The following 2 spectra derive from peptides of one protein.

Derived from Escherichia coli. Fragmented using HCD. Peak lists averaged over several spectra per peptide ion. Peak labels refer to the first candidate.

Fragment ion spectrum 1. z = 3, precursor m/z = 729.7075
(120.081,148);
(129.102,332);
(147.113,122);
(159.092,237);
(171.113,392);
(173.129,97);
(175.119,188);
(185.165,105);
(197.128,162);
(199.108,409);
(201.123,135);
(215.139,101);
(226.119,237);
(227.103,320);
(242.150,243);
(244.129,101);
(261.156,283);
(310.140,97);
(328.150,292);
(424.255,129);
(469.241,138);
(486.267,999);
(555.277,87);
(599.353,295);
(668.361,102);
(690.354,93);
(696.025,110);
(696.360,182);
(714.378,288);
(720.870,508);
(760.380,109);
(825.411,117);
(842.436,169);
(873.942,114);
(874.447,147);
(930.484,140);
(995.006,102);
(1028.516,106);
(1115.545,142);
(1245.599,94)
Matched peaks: 486.267 y4, 199.108 b2, 171.113 a2, 129.102 y1-H2O, 227.103 int PE, 599.353 y5, 328.150 b3, 714.378 y6, 261.156 y2, 226.119 int PQ, 159.092 imm W, 696.360 y6-H2O, 842.436 y7, 120.081 imm F, 874.447 y14 2+ M+1, 1115.545 y9, 930.484 y15 2+, 469.241 y4-NH3, 147.113 y1, 825.411 y7-NH3, 873.942 y14 2+, 696.025 y17 3+, 760.380 y12 2+, 1028.516 y8, 995.006 y16 2+, 668.361 b6, 244.129 y2-NH3, 310.140 b3-H2O, 555.277 b5
Likeliest peptide: TPELNLFKESWQDLPQNK
Chance of being right: 0.99
Could also be: none found

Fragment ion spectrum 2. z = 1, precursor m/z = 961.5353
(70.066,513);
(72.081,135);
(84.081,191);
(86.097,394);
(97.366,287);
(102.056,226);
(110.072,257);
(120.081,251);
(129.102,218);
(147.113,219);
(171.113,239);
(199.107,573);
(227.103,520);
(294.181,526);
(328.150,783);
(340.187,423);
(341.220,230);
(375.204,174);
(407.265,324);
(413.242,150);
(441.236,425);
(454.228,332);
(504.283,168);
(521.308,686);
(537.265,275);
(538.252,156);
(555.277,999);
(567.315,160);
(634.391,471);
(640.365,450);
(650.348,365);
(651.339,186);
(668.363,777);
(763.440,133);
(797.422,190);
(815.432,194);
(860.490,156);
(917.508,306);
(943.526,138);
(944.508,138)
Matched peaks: 555.277 b5, 328.150 b3, 668.363 b6, 521.308 y4, 199.107 b2, 294.181 y2, 227.103 int PE, 70.066 imm P, 634.391 y5, 640.365 a6, 441.236 b4, 340.187 int PEL, 86.097 imm L/I, 650.348 b6-H2O, 454.228 int PELN, 407.265 y3, 537.265 b5-H2O, 120.081 imm F, 171.113 a2, 341.220 int LNL, 102.056 imm E, 147.113 y1, 129.102 y1-H2O, 815.432 b7, 84.081 imm K-NH3, 797.422 b7-H2O, 651.339 b6-NH3, 375.204 int NLF, 504.283 y4-NH3, 567.315 int PELNL, 860.490 y7, 538.252 b5-NH3, 413.242 a4, 944.508 p-NH3, 943.526 p-H2O, 763.440 y6
Likeliest peptide: TPELNLFK
Chance of being right: 0.99
Could also be: none found

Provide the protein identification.
Glucose-6-phosphate 1-dehydrogenase (zwf, P0AC53).

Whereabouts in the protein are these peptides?
TPELNLFK (354-361), TPELNLFKESWQDLPQNK (354-371).

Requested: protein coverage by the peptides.
The covered part amounts to 18 of 491 residues (4%).